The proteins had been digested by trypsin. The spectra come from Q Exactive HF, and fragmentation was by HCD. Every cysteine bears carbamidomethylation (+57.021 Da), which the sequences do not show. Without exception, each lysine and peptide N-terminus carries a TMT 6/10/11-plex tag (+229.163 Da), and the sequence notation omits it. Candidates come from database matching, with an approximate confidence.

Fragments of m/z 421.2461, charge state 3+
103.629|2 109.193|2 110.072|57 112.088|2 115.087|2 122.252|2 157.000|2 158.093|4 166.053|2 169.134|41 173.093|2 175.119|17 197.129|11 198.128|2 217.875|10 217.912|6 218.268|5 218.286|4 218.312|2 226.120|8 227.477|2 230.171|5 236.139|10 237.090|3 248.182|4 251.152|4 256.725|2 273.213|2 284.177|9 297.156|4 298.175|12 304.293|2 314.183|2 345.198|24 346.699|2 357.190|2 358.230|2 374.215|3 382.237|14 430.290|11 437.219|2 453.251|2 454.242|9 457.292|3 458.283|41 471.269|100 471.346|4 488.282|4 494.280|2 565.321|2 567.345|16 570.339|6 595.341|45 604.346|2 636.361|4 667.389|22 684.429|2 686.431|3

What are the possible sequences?
DLHPVPQAR
How sure: confident
Competing matches: n/a

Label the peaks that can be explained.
{"y1": 175.12, "y3": 374.22, "y4": 471.27, "y4^2": 236.14, "y5": 570.34, "y6": 667.39, "b1": 345.20, "b2": 458.28, "b3": 595.34, "b3^2": 298.18, "b4^2": 346.70, "y1-NH3": 158.09, "y3-NH3": 357.19, "y4-NH3": 454.24, "a2": 430.29, "a3": 567.35, "PV-CO internal": 169.13, "PV internal": 197.13, "PQ internal": 226.12, "LH internal": 251.15, "PQA internal": 297.16, "immonium H": 110.07, "immonium R-NH3": 112.09, "intact tag": 230.17}

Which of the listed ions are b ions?
b1, b2, b3 and b4.

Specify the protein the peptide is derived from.
Solute carrier family 38 member 10 (Slc38a10, E9PT23), residues 597 to 605.